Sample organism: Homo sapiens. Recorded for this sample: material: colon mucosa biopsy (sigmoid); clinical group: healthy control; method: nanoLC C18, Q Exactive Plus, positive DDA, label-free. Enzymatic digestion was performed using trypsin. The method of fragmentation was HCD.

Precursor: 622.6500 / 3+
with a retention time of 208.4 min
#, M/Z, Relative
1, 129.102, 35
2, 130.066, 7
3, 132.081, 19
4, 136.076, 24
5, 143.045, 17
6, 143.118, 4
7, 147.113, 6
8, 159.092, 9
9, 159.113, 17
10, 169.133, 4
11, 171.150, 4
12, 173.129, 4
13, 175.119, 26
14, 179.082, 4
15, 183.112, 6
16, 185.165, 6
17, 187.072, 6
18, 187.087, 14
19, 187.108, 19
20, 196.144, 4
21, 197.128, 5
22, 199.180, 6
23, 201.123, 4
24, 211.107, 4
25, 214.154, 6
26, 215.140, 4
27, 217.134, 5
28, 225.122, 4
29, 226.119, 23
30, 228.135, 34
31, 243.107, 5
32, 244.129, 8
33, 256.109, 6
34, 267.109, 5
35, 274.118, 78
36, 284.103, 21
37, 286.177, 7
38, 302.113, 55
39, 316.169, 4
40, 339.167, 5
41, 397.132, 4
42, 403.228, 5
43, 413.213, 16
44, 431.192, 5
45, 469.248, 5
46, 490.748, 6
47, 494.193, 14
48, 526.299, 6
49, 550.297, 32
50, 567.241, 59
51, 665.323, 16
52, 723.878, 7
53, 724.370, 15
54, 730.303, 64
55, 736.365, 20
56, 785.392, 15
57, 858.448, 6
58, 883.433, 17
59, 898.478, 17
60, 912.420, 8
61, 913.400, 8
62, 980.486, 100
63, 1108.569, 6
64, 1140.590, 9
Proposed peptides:
* DWVQLDKPFADFIDR as its M+1 isotope (fairly confident)
Mods: none
Calculated monoisotopic mass: 1863.9155 Da
Share of listed intensity explained: 47%
Protein match: Phospholipase D1 (PLD1, Q13393)
Location: 656-670
Taxon: Homo sapiens
Order not fixed by the main ion series: D1-W2, V3-D6, I13-D14
Ions assigned: 159.092 W immonium, 175.119 y1, 187.072 AD internal, 228.135 VQ internal, 244.129 DK internal, 274.118 a2, 284.103 b2-H2O, 302.113 b2, 403.228 y3, 431.192 PFAD internal, 490.748 y8²⁺, 550.297 y4, 665.323 y5, 723.878 y12-H2O²⁺, 724.370 y12-NH3²⁺, 736.365 y6, 883.433 y7, 980.486 y8, 1108.569 y9